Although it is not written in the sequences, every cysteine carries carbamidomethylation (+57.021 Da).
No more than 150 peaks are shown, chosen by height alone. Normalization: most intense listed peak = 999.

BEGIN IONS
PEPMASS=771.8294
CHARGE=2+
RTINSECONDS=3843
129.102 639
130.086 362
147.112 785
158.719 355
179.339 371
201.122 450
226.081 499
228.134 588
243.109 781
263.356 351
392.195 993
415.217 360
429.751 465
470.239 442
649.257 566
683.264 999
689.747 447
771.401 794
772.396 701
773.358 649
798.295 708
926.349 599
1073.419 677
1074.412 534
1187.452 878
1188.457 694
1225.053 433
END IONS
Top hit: INQNFQDCMNMK
Probability correct: 99%
Runners-up: none found
Formula: C62H99N19O21S3 | Theoretical neutral mass: 1541.6425 Da | Intensity explained: 60% | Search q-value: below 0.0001 | From protein: Glycosyltransferase (BATR1942_00380, A0ABM5LTE0) | Protein positions: 369-380 | Protein's organism: Bacillus atrophaeus | Order not shown by the fragments: I1-N2, C8-M9, N10-M11
Interpreted peaks: 129.10 y1-H2O; 130.09 y1-NH3; 147.11 y1; 228.13 b2; 243.11 internal-NQ; 392.20 y3; 470.24 b4; 649.26 y10-H2O²⁺; 683.26 y5; 798.30 y6; 926.35 y7; 1073.42 y8; 1187.45 y9; 1188.46 y9 13C

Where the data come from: The analysed material came from Bacillus atrophaeus ATCC 9372. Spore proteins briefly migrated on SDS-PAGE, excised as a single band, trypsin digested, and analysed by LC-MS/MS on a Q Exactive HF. Proteolytic enzyme: trypsin. Data were collected on Q Exactive HF.